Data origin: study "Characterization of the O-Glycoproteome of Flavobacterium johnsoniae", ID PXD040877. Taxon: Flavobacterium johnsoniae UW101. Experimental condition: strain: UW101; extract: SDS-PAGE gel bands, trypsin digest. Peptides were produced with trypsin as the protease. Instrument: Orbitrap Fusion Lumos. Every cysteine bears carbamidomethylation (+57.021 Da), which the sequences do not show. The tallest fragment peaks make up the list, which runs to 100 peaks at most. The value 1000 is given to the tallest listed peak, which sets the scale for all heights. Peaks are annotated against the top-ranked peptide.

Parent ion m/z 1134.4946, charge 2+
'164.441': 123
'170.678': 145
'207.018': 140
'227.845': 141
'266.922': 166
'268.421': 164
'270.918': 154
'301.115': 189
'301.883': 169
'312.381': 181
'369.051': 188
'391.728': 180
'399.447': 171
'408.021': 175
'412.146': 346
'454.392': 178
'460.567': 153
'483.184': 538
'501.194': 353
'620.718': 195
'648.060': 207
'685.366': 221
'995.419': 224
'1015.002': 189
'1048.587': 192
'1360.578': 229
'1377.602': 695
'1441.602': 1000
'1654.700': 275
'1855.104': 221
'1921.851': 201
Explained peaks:
995.419: y10
1441.602: y14
1654.700: y16
501.194: b5
1377.602: y14-CH4SO
412.146: b4-H2O
483.184: b5-H2O
301.115: internal DGQ
Rank 1: EDGQAIVNPGYENNQM(ox)SGGSGK (low, 60%)